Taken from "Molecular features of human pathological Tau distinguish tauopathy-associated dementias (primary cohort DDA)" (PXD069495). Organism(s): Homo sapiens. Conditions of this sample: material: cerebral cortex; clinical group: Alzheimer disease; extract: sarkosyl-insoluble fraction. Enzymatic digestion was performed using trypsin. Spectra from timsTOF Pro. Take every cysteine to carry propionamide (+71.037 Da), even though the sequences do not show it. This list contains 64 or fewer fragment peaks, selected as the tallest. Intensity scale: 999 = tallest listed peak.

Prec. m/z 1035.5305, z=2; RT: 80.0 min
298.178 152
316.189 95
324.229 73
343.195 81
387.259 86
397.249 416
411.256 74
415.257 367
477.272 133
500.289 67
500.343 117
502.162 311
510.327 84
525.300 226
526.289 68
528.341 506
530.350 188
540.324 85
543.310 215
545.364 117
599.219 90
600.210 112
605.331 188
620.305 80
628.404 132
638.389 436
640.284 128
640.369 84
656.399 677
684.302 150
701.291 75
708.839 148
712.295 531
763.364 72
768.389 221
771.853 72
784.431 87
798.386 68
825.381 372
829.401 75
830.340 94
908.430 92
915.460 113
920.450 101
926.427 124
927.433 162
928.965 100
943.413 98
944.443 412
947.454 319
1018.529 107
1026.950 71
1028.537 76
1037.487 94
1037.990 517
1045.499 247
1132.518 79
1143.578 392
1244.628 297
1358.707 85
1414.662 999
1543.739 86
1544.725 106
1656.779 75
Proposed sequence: ITTVLQPCDLFYQTTQK - 99%
Modifications: only the fixed ones | Chemical formula: C93H148N22O29S | Calculated mass: 2069.0503 Da | Precursor error: -1.9 ppm | Cleavages seen: 10 of 16 | Stretches of unproven order: I1-T3, P7-C8, T14-K17
Assignments: y4 = 477.272, y5 = 605.331, y6 = 768.389, y7 = 915.460, y8 = 1028.537, y9 = 1143.578, y11 = 1414.662, y12++ = 771.853, b3 = 316.189, b4 = 415.257, b5 = 528.341, b6 = 656.399, y12-NH3++ = 763.364, b3-H2O = 298.178, b4-H2O = 397.249, b5-H2O = 510.327, b6-H2O = 638.389, a4 = 387.259, a5 = 500.343, a6 = 628.404